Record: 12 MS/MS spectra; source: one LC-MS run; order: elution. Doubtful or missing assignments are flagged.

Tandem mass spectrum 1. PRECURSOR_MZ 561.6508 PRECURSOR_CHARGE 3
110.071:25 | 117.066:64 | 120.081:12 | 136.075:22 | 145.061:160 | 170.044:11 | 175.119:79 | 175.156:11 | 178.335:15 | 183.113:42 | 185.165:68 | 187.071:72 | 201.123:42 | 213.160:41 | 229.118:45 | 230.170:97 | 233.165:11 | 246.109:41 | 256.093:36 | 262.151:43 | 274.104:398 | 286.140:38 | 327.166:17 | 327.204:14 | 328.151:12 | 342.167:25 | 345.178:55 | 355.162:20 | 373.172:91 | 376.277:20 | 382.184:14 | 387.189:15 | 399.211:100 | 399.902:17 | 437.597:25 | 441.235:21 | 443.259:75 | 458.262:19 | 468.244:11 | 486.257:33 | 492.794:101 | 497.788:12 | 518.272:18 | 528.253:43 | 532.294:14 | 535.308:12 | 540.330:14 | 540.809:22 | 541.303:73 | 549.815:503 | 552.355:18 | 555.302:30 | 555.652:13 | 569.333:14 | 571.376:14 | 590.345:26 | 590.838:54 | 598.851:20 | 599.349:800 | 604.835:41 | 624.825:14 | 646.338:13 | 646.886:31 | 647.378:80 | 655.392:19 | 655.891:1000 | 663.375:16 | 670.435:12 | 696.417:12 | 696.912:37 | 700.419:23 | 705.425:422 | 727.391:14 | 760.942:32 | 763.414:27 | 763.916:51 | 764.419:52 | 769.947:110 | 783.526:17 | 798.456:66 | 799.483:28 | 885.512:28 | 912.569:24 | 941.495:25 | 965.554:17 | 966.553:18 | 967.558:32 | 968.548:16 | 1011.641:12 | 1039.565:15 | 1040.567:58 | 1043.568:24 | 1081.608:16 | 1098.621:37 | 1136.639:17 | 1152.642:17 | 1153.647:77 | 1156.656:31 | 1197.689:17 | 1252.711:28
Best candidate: SGEVLVNVK[TMT6plex]EHSR (very strong)
Bonds covered: 12 of 12
Assignments: 655.89 is y9++ | 599.35 is y8++ | 549.82 is y7++ | 705.43 is y10++ | 274.10 is b3 | 145.06 is b2 | 769.95 is y11++ | 492.79 is y6++ | 399.21 is y3 | 230.17 is tag ion | 373.17 is b4 | 647.38 is y9-NH3++ | 175.12 is y1 | 443.26 is y5++ | 541.30 is y7-NH3++ | 187.07 is internal-GE | 185.17 is internal-VL-CO | 798.46 is y12++ | 117.07 is a2 | 345.18 is a4 | 590.84 is y8-NH3++ | 229.12 is internal-EV | 262.15 is y2 | 528.25 is y4 | 201.12 is internal-EV-CO | 213.16 is internal-VL | 246.11 is a3 | 286.14 is internal-GEV | 696.91 is y10-NH3++ | 1098.62 is y7 | 256.09 is b3-H2O | 486.26 is b5 | 760.94 is y11-H2O++ | 967.56 is y6-NH3 | 646.89 is y9-H2O++ | 885.51 is y5 | 590.35 is y8-H2O++ | 110.07 is immonium H | 700.42 is internal-NVK[TMT6plex]E | 540.81 is y7-H2O++ | 355.16 is b4-H2O | 458.26 is a5 | 1197.69 is y8 | 327.20 is internal-LVN | 382.18 is y3-NH3 | 571.38 is internal-NVK[TMT6plex] | 555.65 is precursor-H2O+++ | 696.42 is y10-H2O++ | 468.24 is b5-H2O

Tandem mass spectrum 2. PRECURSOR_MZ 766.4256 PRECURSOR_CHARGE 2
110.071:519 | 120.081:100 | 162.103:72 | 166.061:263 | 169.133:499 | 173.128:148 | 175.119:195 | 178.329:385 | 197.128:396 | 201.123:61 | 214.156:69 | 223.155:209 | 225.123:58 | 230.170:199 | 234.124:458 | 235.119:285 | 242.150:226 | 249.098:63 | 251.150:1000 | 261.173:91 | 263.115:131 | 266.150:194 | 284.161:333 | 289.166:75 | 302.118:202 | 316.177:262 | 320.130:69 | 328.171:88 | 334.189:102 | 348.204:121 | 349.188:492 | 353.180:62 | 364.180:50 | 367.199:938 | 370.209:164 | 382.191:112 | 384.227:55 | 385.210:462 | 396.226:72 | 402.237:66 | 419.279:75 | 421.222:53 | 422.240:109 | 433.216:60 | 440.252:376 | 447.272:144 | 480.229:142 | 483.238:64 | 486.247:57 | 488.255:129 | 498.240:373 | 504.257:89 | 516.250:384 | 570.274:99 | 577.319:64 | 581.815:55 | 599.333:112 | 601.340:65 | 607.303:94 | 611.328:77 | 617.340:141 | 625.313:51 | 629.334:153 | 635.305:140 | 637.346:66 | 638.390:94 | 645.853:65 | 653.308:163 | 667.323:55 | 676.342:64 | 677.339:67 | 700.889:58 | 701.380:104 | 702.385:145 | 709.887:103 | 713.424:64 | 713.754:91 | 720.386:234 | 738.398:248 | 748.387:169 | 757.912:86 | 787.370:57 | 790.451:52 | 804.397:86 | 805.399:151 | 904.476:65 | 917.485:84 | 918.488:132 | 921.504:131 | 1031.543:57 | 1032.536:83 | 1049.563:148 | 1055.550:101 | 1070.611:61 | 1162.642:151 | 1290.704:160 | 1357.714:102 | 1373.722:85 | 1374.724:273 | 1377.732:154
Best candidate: LQQLQMEK[TMT6plex]ER (strong)
Bonds covered: 7 of 9
Assignments: 242.15 is b2 | 230.17 is tag ion | 175.12 is y1 | 370.21 is b3 | 1290.70 is y8 | 1162.64 is y7 | 1049.56 is y6 | 921.50 is y5 | 701.38 is y9-NH3++ | 709.89 is y9++ | 1357.71 is b9 | 757.91 is precursor-NH3++ | 1032.54 is y6-NH3 | 214.16 is a2 | 637.35 is y8-NH3++ | 904.48 is y5-NH3 | 645.85 is y8++ | 353.18 is b3-NH3 | 225.12 is b2-NH3 | 700.89 is y9-H2O++ | 1031.54 is y6-H2O | 790.45 is y4

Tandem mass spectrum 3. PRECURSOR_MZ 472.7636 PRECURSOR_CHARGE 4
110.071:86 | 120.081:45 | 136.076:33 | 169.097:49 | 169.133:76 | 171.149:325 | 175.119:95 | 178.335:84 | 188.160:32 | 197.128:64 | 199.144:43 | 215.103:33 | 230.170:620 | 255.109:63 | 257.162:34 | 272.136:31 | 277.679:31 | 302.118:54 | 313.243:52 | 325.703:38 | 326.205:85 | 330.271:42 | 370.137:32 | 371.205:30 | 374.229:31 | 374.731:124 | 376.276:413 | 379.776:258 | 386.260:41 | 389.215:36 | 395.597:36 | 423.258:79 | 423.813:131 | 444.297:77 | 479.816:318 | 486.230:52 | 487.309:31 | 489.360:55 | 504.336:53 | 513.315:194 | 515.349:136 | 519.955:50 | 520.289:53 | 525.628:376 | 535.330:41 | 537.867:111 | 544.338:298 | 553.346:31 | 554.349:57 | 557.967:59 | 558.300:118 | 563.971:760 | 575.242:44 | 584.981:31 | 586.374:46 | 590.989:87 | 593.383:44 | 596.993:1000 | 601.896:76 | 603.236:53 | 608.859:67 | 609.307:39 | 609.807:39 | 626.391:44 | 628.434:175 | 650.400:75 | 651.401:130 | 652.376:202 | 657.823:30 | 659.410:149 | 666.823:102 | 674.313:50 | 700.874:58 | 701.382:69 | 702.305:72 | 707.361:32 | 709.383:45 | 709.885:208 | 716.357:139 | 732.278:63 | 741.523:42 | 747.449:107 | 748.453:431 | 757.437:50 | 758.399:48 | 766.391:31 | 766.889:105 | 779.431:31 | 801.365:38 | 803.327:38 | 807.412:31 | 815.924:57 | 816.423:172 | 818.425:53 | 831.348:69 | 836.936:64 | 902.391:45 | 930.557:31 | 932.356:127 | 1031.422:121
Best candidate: VVDRDSEEAEIIRK[TMT6plex] (very strong)
Bonds covered: 11 of 13
Assignments: 596.99 is y13+++ | 563.97 is y12+++ | 230.17 is tag ion | 376.28 is y1 | 525.63 is y11+++ | 171.15 is a2 | 479.82 is y6++ | 544.34 is y7++ | 379.78 is y4++ | 709.89 is y10++ | 652.38 is y9++ | 628.43 is y3-NH3 | 515.35 is y2-NH3 | 444.30 is y5++ | 608.86 is y8++ | 836.94 is y12-NH3++ | 486.23 is internal-VDRD | 199.14 is b2 | 741.52 is y4-NH3 | 535.33 is y7-H2O++ | 215.10 is internal-VD | 272.14 is internal-DR | 779.43 is y11-NH3++ | 371.21 is internal-VDR

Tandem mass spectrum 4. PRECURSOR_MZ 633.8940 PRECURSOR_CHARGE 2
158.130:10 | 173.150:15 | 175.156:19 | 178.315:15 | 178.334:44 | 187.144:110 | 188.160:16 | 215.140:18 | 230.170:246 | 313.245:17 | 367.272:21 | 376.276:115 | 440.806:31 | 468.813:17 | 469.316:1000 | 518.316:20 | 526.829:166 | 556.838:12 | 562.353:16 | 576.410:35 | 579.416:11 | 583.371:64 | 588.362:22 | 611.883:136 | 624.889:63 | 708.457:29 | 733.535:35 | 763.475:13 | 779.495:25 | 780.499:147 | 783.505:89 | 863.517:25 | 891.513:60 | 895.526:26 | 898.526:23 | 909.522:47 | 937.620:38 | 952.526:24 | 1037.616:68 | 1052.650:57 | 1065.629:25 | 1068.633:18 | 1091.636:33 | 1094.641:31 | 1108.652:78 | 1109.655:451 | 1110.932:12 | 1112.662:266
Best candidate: TLDGFK[TMT6plex]K[TMT6plex] (strong)
Bonds covered: 5 of 6
Assignments: 469.32 is y4++ | 230.17 is tag ion | 526.83 is y5++ | 376.28 is y1 | 187.14 is a2 | 583.37 is y6++ | 624.89 is precursor-H2O++ | 891.51 is b6 | 1052.65 is y5 | 937.62 is y4 | 733.54 is y2 | 863.52 is a6 | 518.32 is y5-NH3++ | 215.14 is b2 | 562.35 is internal-GFK[TMT6plex]

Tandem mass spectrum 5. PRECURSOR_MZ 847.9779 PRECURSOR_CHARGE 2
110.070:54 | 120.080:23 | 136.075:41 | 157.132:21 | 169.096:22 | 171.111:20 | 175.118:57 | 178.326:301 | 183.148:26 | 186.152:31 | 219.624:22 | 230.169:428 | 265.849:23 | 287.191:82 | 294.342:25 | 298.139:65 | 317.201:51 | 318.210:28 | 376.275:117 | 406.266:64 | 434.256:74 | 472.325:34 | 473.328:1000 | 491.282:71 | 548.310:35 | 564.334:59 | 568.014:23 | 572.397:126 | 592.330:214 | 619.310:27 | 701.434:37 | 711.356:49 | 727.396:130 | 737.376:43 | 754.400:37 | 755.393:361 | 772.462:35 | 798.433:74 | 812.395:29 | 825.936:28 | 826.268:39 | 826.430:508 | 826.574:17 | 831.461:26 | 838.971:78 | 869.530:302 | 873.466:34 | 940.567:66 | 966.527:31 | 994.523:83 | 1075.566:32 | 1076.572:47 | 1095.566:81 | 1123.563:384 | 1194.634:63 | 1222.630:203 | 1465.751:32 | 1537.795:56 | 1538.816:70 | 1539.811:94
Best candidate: [TMT6plex]-GFGTYAPAEVPK[TMT6plex] (very strong)
Bonds covered: 10 of 11 | Peptide ends: one end was not made by the enzyme
Assignments: 473.33 is y2 | 826.43 is b6 | 230.17 is tag ion | 1123.56 is b9 | 755.39 is b5 | 869.53 is y6 | 592.33 is b4 | 1222.63 is b10 | 727.40 is a5 | 572.40 is y3 | 376.28 is y1 | 994.52 is b8 | 287.19 is b1 | 1095.57 is a9 | 838.97 is precursor-H2O++ | 798.43 is a6 | 434.26 is b2 | 491.28 is b3 | 940.57 is y7 | 298.14 is internal-PAE | 406.27 is a2 | 1194.63 is a10 | 564.33 is a4 | 737.38 is b5-H2O | 136.08 is immonium Y | 701.43 is y4 | 966.53 is a8 | 120.08 is immonium F | 169.10 is internal-AP

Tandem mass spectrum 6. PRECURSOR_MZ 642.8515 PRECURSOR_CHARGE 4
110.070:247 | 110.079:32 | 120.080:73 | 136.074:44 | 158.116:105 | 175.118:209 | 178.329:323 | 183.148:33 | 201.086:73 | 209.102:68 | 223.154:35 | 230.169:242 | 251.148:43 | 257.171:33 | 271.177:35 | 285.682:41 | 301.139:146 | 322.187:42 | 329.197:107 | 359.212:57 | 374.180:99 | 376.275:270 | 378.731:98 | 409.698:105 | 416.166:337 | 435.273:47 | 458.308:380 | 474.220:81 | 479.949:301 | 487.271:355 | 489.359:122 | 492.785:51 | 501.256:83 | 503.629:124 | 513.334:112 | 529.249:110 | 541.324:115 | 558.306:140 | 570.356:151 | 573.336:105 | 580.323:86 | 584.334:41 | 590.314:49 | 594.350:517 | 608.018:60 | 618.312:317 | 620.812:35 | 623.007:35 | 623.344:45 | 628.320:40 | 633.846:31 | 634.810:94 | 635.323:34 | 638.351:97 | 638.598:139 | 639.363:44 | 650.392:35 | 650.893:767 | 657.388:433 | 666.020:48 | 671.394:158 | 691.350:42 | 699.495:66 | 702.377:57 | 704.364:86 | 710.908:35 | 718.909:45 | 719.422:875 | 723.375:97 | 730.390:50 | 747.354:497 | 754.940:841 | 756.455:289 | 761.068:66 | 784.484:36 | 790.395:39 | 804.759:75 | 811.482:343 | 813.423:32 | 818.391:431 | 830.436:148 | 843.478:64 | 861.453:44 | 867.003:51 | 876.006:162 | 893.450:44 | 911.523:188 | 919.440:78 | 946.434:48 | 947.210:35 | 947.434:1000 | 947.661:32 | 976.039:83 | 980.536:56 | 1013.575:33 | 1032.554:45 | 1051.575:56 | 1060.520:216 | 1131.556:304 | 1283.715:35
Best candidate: [TMT6plex]-EQMEAEIAHLK[TMT6plex]QEN[Deamidated]GILR (very strong)
Bonds covered: 17 of 17
Assignments: 947.43 is b6 | 719.42 is y10++ | 754.94 is y11++ | 650.89 is y9++ | 594.35 is y8++ | 747.35 is b4 | 818.39 is b5 | 458.31 is y4 | 487.27 is b2 | 811.48 is y12++ | 618.31 is b3 | 1131.56 is b8 | 479.95 is y10+++ | 110.07 is immonium H | 230.17 is tag ion | 1060.52 is b7 | 175.12 is y1 | 911.52 is y14++ | 876.01 is y13++ | 830.44 is y7 | 638.60 is precursor-NH3++++ | 503.63 is y11+++ | 541.32 is y12+++ | 573.34 is y5 | 638.35 is precursor-H2O++++ | 723.38 is b15+++ | 634.81 is b9++ | 580.32 is b11+++ | 704.36 is b14+++ | 976.04 is y15++ | 919.44 is a6 | 201.09 is internal-EA | 209.10 is internal-AH | 761.07 is b16+++ | 608.02 is y14+++ | 359.21 is b1 | 702.38 is y6 | 867.00 is y13-H2O++ | 730.39 is internal-K[TMT6plex]QEN[Deamidated] | 590.31 is a3 | 666.02 is b13+++ | 435.27 is internal-IAHL | 1032.55 is y16-H2O++ | 623.34 is b12+++ isotope | 251.15 is internal-HL | 322.19 is internal-IAH | 691.35 is b10++ | 584.33 is y13+++ | 790.40 is a5 | 710.91 is y10-NH3++ | 623.01 is b12+++ | 271.18 is y2-NH3 | 223.15 is internal-HL-CO

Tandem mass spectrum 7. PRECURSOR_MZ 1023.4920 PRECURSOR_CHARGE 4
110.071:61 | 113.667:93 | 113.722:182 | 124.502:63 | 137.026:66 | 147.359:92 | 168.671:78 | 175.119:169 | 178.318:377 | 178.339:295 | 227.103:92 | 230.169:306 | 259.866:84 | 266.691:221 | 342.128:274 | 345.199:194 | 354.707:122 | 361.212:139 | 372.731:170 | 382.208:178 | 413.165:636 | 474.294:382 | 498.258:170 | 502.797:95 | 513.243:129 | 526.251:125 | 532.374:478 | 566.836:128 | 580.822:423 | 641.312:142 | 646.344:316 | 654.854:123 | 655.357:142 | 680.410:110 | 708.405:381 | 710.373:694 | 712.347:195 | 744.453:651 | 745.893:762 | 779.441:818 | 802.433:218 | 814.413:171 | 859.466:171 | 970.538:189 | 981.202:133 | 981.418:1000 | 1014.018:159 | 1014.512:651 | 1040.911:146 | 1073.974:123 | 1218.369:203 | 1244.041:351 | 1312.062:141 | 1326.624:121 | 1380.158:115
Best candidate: [TMT6plex]-MLPHAPGVQMQAIPEDAIPEESGDEDEDDPDK[TMT6plex]R isolated at M+1 (strong)
Bonds covered: 13 of 32
Assignments: 981.42 is y15++ | 779.44 is b5 | 745.89 is b12++ | 710.37 is b11++ | 744.45 is y4 | 413.17 is internal-PEDA | 532.37 is y2 | 580.82 is b9++ | 474.29 is b2 | 708.41 is b4 | 1244.04 is y20++ | 646.34 is b10++ | 230.17 is tag ion | 342.13 is internal-PED | 266.69 is y2++ | 802.43 is b13++ | 382.21 is internal-PGVQ | 372.73 is y4++ | 175.12 is y1 | 361.21 is b1 | 526.25 is internal-PEDAI | 354.71 is b4++ | 680.41 is a4 | 227.10 is internal-PE | 110.07 is immonium H

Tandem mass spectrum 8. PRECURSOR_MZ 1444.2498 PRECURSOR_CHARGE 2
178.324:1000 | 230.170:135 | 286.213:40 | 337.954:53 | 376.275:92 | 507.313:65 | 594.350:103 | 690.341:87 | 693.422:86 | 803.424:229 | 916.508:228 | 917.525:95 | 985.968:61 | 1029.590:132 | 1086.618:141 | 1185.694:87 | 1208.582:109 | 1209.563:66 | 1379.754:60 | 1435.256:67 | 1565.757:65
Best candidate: [TMT6plex]-AGSNMLLIGVHGPTTPC[Carbamidomethyl]EEVSMK[TMT6plex] isolated at M+1 (very strong)
Bonds covered: 12 of 22
Assignments: 803.42 is b6 | 916.51 is b7 | 1086.62 is b9 | 230.17 is tag ion | 1029.59 is b8 | 1208.58 is y8 | 594.35 is y3 | 376.28 is y1 | 1185.69 is b10 | 690.34 is b5 | 693.42 is y4 | 1435.26 is precursor-NH3++ | 507.31 is y2 | 1379.75 is b12

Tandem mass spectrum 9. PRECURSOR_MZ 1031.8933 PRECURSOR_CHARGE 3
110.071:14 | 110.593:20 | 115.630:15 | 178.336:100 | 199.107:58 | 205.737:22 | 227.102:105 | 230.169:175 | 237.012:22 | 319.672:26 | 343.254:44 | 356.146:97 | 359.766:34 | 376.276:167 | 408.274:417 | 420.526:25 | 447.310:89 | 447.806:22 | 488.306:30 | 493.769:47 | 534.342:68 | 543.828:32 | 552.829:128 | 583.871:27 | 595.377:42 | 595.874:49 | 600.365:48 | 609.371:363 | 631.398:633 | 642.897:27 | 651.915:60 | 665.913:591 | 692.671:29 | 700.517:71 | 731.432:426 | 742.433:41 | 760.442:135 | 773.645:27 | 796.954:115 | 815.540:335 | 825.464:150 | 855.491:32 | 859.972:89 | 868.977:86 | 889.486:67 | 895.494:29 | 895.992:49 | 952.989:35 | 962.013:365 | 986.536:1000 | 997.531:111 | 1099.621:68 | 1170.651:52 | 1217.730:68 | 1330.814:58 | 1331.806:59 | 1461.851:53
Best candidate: [TMT6plex]-IK[TMT6plex]N[Deamidated]GMTLLMMGSADALPEEPSAK[TMT6plex] isolated at M+1 (strong)
Bonds covered: 19 of 22
Assignments: 986.54 is y7 | 631.40 is y4 | 665.91 is b8++ | 731.43 is b9++ | 408.27 is b3++ | 962.01 is b14++ | 609.37 is b7++ | 815.54 is b3 | 230.17 is tag ion | 376.28 is y1 | 825.46 is b11++ | 760.44 is y5 | 552.83 is b6++ | 796.95 is b10++ | 997.53 is b15++ | 227.10 is internal-PE | 356.15 is internal-PEE | 859.97 is b12-H2O++ | 447.31 is y2 | 868.98 is b12++ | 700.52 is b2 | 534.34 is y3 | 1217.73 is b7 | 1099.62 is y8 | 889.49 is y6 | 1331.81 is b8 isotope | 199.11 is internal-PE-CO | 1330.81 is b8 | 1461.85 is b9 | 1170.65 is y9 | 895.99 is b13-NH3++ | 600.37 is b7-H2O++ | 493.77 is y7++ | 343.25 is b1 | 742.43 is y5-H2O | 543.83 is b6-H2O++ | 895.49 is b13-H2O++

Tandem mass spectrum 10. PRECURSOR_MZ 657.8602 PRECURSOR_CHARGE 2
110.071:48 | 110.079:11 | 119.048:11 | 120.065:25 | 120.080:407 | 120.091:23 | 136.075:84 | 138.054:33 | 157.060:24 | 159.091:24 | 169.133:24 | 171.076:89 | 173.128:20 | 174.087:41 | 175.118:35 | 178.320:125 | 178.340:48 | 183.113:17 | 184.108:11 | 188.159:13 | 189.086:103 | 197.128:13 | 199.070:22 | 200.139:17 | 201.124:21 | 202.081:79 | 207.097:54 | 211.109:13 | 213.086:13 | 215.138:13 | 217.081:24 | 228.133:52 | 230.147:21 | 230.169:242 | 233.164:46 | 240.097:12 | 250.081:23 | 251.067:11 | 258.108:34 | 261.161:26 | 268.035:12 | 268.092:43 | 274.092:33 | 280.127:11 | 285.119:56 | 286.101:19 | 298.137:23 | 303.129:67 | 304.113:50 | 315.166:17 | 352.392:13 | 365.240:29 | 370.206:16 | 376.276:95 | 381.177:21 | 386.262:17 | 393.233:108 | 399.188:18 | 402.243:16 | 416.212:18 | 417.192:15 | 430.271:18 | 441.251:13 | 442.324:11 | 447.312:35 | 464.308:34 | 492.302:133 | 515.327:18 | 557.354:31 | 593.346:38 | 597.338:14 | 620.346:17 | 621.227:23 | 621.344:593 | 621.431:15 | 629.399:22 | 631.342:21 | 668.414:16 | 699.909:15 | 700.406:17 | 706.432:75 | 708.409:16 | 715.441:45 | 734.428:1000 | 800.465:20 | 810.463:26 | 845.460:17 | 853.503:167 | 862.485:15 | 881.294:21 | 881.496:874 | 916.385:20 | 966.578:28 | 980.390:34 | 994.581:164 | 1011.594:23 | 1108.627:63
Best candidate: [TMT6plex]-YVELFLNST (very strong)
Bonds covered: 8 of 8 | Peptide ends: one end was not made by the enzyme
Assignments: 734.43 is b4 | 881.50 is b5 | 621.34 is b3 | 120.08 is immonium F | 230.17 is tag ion | 853.50 is a5 | 994.58 is b6 | 492.30 is b2 | 393.23 is b1 | 189.09 is y2-H2O | 136.08 is immonium Y | 202.08 is internal-NS | 706.43 is a4 | 303.13 is y3-H2O | 1108.63 is b7 | 207.10 is y2 | 228.13 is internal-LN | 304.11 is y3-NH3 | 233.16 is internal-LF-CO | 174.09 is internal-NS-CO | 593.35 is a3 | 464.31 is a2 | 365.24 is a1 | 261.16 is internal-LF | 120.07 is y1 | 416.21 is y4-H2O | 315.17 is internal-LNS | 200.14 is internal-LN-CO

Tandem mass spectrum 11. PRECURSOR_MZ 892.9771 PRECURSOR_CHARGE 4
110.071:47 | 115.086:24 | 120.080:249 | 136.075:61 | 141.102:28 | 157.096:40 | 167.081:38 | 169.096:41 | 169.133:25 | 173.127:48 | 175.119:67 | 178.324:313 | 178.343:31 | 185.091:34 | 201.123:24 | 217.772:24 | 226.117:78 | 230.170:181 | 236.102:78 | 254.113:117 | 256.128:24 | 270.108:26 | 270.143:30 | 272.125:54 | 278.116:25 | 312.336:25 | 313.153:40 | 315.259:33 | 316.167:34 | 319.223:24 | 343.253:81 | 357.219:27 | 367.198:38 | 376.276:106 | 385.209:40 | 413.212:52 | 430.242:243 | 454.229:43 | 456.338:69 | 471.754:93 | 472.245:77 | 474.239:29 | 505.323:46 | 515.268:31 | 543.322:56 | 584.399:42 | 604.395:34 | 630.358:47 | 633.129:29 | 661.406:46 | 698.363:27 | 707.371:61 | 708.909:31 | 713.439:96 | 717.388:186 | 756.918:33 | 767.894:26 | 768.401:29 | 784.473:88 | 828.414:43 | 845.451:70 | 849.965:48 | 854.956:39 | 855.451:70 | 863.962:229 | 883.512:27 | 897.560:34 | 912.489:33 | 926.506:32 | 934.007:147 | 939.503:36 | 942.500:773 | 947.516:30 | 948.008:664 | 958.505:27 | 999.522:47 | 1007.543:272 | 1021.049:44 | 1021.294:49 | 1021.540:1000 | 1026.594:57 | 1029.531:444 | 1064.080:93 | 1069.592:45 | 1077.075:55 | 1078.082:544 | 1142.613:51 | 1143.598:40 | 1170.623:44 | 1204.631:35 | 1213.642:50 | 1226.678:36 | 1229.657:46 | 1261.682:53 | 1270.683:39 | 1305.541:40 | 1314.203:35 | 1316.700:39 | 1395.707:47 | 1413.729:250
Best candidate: [TMT6plex]-LLQEALEAEERGGTPAFLPSSLSPQSSLPASR isolated at M+1 (very strong)
Bonds covered: 23 of 31
Assignments: 1021.54 is b17++ | 942.50 is y9 | 948.01 is b16++ | 1078.08 is b18++ | 1029.53 is y10 | 1413.73 is y14 | 120.08 is immonium F | 430.24 is y4 | 863.96 is b14++ | 717.39 is y7 | 230.17 is tag ion | 254.11 is internal-PSS-H2O | 713.44 is b4 | 471.75 is y9++ | 784.47 is b5 | 343.25 is b1 | 226.12 is internal-PQ | 855.45 is b14-NH3++ | 845.45 is y8 | 456.34 is b2 | 175.12 is y1 | 707.37 is y14++ | 1026.59 is b7 | 543.32 is y5 | 272.13 is internal-PSS | 413.21 is y4-NH3 | 1142.61 is y11 | 1213.64 is b21++ | 173.13 is internal-SL-CO | 630.36 is y6 | 1229.66 is y12 | 828.41 is y8-NH3 | 584.40 is b3 | 169.10 is internal-PA | 313.15 is internal-SPQ | 157.10 is internal-PS-CO | 385.21 is internal-ALEA | 854.96 is b14-H2O++ | 167.08 is internal-PS-H2O | 1226.68 is b9 | 1204.63 is b21-H2O++ | 316.17 is internal-PAF | 897.56 is b6 | 185.09 is internal-PS | 912.49 is b15++ | 315.26 is a1 | 515.27 is y10++ | 270.14 is internal-TPA | 141.10 is internal-PA-CO | 698.36 is y14-H2O++ | 201.12 is internal-SL | 256.13 is internal-GTP

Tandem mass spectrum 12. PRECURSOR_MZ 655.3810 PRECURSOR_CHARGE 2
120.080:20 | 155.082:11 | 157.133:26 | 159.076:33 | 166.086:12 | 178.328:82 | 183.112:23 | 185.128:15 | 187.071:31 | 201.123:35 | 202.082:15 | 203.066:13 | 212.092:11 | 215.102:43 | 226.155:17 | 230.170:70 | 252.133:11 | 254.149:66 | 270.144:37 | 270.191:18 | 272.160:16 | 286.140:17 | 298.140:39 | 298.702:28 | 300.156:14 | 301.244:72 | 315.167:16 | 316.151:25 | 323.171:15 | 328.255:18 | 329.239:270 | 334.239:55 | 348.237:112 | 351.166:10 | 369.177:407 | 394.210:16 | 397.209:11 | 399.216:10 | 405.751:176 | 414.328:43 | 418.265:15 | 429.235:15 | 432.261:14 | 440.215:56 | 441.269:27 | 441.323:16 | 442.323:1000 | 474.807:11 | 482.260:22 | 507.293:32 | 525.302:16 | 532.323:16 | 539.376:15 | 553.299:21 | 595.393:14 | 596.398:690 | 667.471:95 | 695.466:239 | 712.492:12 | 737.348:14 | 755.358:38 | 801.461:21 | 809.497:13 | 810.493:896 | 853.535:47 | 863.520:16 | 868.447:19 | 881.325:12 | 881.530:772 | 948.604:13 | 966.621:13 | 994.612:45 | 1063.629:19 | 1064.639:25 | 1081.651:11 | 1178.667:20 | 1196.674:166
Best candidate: [TMT6plex]-VLPGVDALSN[Ammonia-loss]I (moderate)
Assignments: 442.32 is b2 | 810.49 is b6 | 881.53 is b7 | 596.40 is b4 | 369.18 is internal-PGVD | 329.24 is b1 | 695.47 is b5 | 667.47 is a5 | 301.24 is a1 | 230.17 is tag ion | 254.15 is internal-PGV | 440.22 is internal-PGVDA | 853.54 is a7 | 994.61 is b8 | 414.33 is a2 | 215.10 is internal-VD | 298.14 is y3-H2O | 201.12 is internal-LS | 159.08 is internal-DA-CO | 187.07 is internal-DA | 157.13 is internal-AL-CO | 316.15 is y3 | 183.11 is internal-LS-H2O | 482.26 is y5-H2O | 553.30 is internal-PGVDAL | 1178.67 is b10 | 868.45 is y9 | 1063.63 is b9-H2O | 286.14 is internal-VDA | 863.52 is b7-H2O | 272.16 is internal-ALS | 429.24 is y4 | 539.38 is b3 | 185.13 is internal-AL | 300.16 is internal-DAL | 966.62 is a8 | 212.09 is y2-NH3 | 155.08 is internal-PG | 1081.65 is b9

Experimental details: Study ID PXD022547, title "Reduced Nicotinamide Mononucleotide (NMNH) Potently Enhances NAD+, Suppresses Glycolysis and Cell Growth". The biological material was derived from Homo sapiens. The study tests whether reduced nicotinamide mononucleotide (NMNH) raises NAD+ and NADH more strongly than NMN and how it affects glycolysis, the TCA cycle and cell growth. Proteomics of human cultured cells treated with NMNH or control used TMT sixplex labelling, so each run holds a mix of conditions, apparently split into HPLC fractions. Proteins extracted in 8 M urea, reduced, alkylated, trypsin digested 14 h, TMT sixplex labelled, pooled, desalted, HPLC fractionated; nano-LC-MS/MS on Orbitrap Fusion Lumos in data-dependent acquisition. The sample: material: cultured cells. Proteolytic enzyme: trypsin. The instrument in this experiment was Orbitrap Fusion Lumos; ions were fragmented by HCD.